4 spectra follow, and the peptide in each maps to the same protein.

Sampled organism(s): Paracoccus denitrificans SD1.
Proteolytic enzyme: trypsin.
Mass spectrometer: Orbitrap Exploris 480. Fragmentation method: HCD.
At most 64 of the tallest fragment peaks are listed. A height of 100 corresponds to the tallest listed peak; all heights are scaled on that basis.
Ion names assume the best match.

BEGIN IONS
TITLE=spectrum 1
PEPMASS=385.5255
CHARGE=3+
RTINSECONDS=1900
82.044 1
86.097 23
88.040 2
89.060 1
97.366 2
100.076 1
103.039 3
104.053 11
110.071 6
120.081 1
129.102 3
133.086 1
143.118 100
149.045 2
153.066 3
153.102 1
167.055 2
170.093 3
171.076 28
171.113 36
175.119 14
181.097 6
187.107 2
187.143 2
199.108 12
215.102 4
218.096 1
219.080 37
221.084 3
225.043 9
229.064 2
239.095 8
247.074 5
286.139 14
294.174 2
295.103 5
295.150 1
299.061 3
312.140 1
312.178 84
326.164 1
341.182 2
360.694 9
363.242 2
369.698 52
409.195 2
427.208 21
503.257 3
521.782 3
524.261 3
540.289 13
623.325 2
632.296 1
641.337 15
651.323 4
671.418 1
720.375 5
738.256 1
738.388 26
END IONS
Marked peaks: 86.097 imm(L/I), 88.040 imm(D), 104.053 imm(M), 110.071 imm(H), 143.118 a2, 153.102 b2-H2O, 171.113 b2, 175.119 y1, 181.097 PT-H2O internal, 187.107 VD-CO internal, 199.108 PT internal, 215.102 VD internal, 219.080 DM-CO internal, 247.074 DM internal, 286.139 b3, 295.150 y2-NH3, 312.178 y2, 360.694 y6-H2O^2, 369.698 y6^2, 409.195 y3-H2O, 427.208 y3, 540.289 y4, 623.325 y5-H2O, 641.337 y5, 720.375 y6-H2O, 738.388 y6
Candidates, best first:
#1 AVDMPTIDHR (99%)

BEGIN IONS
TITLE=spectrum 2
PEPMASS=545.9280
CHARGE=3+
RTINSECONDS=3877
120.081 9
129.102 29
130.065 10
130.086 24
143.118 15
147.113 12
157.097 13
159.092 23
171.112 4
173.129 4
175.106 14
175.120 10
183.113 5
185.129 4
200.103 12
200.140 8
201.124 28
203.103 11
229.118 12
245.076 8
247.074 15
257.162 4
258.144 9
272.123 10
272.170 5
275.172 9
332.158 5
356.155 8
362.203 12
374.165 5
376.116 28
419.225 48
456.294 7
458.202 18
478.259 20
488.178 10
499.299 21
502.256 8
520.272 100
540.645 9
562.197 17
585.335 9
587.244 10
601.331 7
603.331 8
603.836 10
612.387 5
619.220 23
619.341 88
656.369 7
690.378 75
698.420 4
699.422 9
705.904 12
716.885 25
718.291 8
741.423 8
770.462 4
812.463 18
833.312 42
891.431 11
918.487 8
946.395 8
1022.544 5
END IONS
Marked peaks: 129.102 y1-H2O, 130.086 y1-NH3, 143.118 AV-CO internal, 147.113 y1, 157.097 GV internal, 159.092 imm(W), 171.112 AV internal, 173.129 VT-CO internal, 183.113 VT-H2O internal, 185.129 IA internal, 201.124 VT internal, 229.118 DI internal, 245.076 DE internal, 247.074 b2, 257.162 y2-H2O, 258.144 y2-NH3, 272.123 GVD internal, 275.172 y2, 362.203 y3, 374.165 TGSQ internal, 376.116 b3, 419.225 y4, 458.202 WGVD internal, 488.178 DEWG internal, 502.256 y5-H2O, 520.272 y5, 562.197 b4, 601.331 y6-H2O, 619.220 b5, 619.341 y6, 690.378 y7, 718.291 b6, 833.312 b7, 918.487 y9, 946.395 b8
Candidates, best first:
#1 MDEWGVDIAVTGSQK (99%)

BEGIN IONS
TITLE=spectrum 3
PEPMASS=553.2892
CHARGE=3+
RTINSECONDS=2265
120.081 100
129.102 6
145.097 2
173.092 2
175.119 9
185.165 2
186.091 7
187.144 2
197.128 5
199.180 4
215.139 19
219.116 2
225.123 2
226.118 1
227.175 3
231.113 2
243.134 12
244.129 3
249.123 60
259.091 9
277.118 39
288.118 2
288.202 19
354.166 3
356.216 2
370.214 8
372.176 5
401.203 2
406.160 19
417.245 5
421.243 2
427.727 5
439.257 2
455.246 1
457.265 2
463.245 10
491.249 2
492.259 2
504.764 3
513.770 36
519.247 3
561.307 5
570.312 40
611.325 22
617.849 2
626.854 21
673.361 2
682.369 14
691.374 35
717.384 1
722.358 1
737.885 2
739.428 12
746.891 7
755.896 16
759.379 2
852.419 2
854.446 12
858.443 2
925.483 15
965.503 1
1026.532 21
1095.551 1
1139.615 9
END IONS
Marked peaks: 120.081 imm(F), 145.097 TA-CO internal, 173.092 TA internal, 175.119 y1, 187.144 LT-CO internal, 197.128 LT-H2O internal, 199.180 IL-CO internal, 215.139 LT internal, 225.123 EI-H2O internal, 227.175 IL internal, 243.134 EI internal, 244.129 DK internal, 249.123 a2, 259.091 EE internal, 277.118 b2, 288.118 TAD internal, 288.202 y2, 354.166 EEI-H2O internal, 356.216 EIL internal, 370.214 y6^2, 372.176 EEI internal, 401.203 LTAD internal, 406.160 b3, 417.245 y3, 427.727 y7^2, 457.265 EILT internal, 463.245 y8^2, 491.249 a4, 504.764 y9-H2O^2, 513.770 y9^2, 519.247 b4, 561.307 y10-H2O^2, 570.312 y10^2, 611.325 y5, 617.849 y11-H2O^2, 626.854 y11^2, 682.369 y12-H2O^2, 691.374 y12^2, 746.891 y13-H2O^2, 755.896 y13^2, 854.446 y7, 925.483 y8, 1026.532 y9, 1139.615 y10
Candidates, best first:
#1 FEEILTADKGHEIR (99%)

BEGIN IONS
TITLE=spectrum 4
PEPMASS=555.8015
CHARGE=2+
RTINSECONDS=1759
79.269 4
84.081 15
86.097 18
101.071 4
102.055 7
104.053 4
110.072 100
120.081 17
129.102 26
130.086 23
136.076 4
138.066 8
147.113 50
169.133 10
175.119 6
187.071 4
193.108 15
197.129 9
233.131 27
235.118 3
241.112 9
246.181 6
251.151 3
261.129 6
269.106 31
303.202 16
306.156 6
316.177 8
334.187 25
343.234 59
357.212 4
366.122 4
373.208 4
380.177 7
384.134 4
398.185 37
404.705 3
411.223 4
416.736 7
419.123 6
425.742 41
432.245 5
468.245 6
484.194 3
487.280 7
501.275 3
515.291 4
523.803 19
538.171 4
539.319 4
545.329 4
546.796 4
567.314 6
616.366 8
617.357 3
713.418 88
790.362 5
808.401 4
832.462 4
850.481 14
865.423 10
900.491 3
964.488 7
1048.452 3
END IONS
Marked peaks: 84.081 imm(K-NH3), 86.097 imm(L/I), 102.055 imm(E), 104.053 imm(M), 110.072 imm(H), 129.102 y1-H2O, 130.086 y1-NH3, 147.113 y1, 187.071 EG internal, 197.129 b2-CH4SO, 233.131 a2, 235.118 HP internal, 246.181 y2, 251.151 LH internal, 261.129 b2, 303.202 y3, 306.156 HPA internal, 334.187 b3-CH4SO, 357.212 y7^2, 380.177 b3-H2O, 398.185 b3, 404.705 b7^2, 411.223 PALE internal, 416.736 y8-H2O^2, 425.742 y8^2, 432.245 y4, 468.245 PALEG internal, 523.803 parent-CH4SO^2, 545.329 y5, 546.796 parent-H2O^2, 567.314 PALEGV internal, 616.366 y6, 713.418 y7, 808.401 b7, 832.462 y8-H2O, 850.481 y8, 865.423 b8, 900.491 b9-CH4SO, 964.488 b9
Candidates, best first:
#1 M(+15.99)LHPALEGVK (99%)

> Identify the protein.
L-aspartate--glyoxylate aminotransferase (bhcA, A1B8Z3).

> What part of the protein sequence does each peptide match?
AVDMPTIDHR (22-31), MLHPALEGVK (38-47), FEEILTADKGHEIR (121-134), MDEWGVDIAVTGSQK (182-196).

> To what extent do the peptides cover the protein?
A total of 49 of 396 residues (12%).